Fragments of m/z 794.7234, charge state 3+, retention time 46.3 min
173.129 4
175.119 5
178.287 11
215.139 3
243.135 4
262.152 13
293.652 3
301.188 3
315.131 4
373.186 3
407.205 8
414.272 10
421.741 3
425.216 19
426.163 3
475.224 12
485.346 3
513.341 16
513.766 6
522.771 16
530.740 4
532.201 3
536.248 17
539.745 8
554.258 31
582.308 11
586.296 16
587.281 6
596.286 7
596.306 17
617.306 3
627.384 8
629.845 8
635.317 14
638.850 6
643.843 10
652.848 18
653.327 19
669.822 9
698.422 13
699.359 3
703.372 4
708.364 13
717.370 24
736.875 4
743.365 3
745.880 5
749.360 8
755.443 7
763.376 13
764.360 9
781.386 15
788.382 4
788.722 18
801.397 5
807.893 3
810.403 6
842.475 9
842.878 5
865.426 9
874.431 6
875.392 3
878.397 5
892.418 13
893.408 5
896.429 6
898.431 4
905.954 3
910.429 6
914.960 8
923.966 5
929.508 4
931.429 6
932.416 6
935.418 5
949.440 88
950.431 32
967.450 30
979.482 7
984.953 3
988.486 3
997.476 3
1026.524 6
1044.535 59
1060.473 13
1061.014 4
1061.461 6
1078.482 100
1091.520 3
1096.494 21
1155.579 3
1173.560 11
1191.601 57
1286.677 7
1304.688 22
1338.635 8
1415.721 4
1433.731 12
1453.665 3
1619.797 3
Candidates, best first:
  KATIVNAGSSDFLEGE(-18.01)QVEYSR	probable, 85%
PTMs: dehydration on E16; Formula: C103H160N28O37; Theoretical neutral mass: 2381.1499 Da; Intensity explained: 80%; Cleavages seen: 19 of 21
Labelled peaks:
175.12 y_1
215.14 int. TI
243.14 int. LE
262.15 y_2
301.19 b_3
407.21 y_3-H2O
414.27 b_4
421.74 b_9 2+
425.22 y_3
426.16 int. EGE(-18.01)Q
475.22 y_8 2+
485.35 a_5
513.34 b_5
513.77 b_11-H2O 2+
522.77 b_11 2+
530.74 y_9-H2O 2+
536.25 y_4-H2O
539.75 y_9 2+
554.26 y_4
587.28 y_10-H2O 2+
596.29 y_10 2+
596.31 b_12 2+
627.38 b_6
635.32 y_5-H2O
643.84 b_13-H2O 2+
652.85 b_13 2+
653.33 y_5
669.82 y_11 2+
698.42 b_7
708.36 b_14-H2O 2+
717.37 b_14 2+
736.88 b_15-H2O 2+
745.88 b_15 2+
755.44 b_8
763.38 y_6-H2O
764.36 y_6-NH3
781.39 y_6
788.72 precursor-H2O 3+
801.40 b_16 2+
842.48 b_9
842.88 y_15 2+
865.43 b_17 2+
875.39 y_7-NH3
878.40 y_16 2+
892.42 y_7
905.95 b_18-H2O 2+
914.96 b_18 2+
929.51 b_10
931.43 y_8-H2O
932.42 y_8-NH3
935.42 y_17 2+
949.44 y_8
979.48 b_19 2+
984.95 y_18 2+
1026.52 b_11-H2O
1044.54 b_11
1060.47 y_9-H2O
1061.01 b_20 2+
1061.46 y_9-NH3
1078.48 y_9
1173.56 y_10-H2O
1191.60 b_12
1286.68 b_13-H2O
1304.69 b_13
1338.64 y_11
1415.72 b_14-H2O
1433.73 b_14
1453.67 y_12

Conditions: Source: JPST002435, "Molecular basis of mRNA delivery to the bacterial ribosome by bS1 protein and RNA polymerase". Species: Escherichia coli. Experimental condition: fraction: peptide SEC fraction 8. The digestion used trypsin. The mass spectrometer used was Orbitrap Fusion Lumos, with HCD as the fragmentation method.